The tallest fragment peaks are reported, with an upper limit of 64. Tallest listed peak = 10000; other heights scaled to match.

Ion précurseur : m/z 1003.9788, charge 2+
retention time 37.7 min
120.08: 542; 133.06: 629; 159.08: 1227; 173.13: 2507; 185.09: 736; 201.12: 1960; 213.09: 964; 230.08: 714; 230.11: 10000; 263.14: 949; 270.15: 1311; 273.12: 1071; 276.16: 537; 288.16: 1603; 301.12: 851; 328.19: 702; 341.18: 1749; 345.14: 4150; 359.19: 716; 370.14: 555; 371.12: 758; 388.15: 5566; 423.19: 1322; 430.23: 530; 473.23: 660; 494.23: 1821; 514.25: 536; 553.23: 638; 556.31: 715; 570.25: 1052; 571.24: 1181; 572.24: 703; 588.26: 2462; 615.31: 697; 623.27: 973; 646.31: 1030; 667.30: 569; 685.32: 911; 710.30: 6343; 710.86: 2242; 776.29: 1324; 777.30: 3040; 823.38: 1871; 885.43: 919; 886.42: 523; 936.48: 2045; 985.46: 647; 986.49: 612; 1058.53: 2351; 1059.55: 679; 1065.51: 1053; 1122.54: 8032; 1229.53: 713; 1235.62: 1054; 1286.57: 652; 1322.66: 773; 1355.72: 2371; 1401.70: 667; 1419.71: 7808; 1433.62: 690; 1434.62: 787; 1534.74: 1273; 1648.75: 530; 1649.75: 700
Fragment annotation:
mz,ion
1122.54,y10
1419.71,y13
710.30,y6
388.15,int. SAND
173.13,a2
588.26,b6
936.48,y8
201.12,b2
823.38,y7
494.23,y4
341.18,b4-H2O
288.16,b3
423.19,y3
270.15,b3-H2O
1534.74,y14
159.08,int. SA
571.24,b6-NH3
273.12,int. SAN
1235.62,y11
1065.51,y9
570.25,b6-H2O
646.31,y6-CH4SO
623.27,y5
213.09,int. DP
885.43,b9
685.32,b7
301.12,int. AND
1322.66,y12
185.09,int. PS
359.19,b4
1401.70,y13-H2O
473.23,b5
667.30,b7-H2O
276.16,y2
430.23,y4-CH4SO
Interpretation: SISANDPSIGELISEAM(ox)EK [probable]
Mods: oxidation on M17
Chemical formula: C83H139N21O34S
Calculated monoisotopic mass: 2005.9514 Da
Precursor error: -4.2 ppm
Intensity explained: 62%
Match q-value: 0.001
Measured neutral mass: 2005.943 Da
Cleavage: one end was not made by the enzyme

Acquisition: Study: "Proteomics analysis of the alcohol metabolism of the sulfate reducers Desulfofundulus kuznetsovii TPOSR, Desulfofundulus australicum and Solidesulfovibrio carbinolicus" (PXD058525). The peptides result from digestion with trypsin. Instrument used: Orbitrap Exploris 480. Fragmentation used: HCD.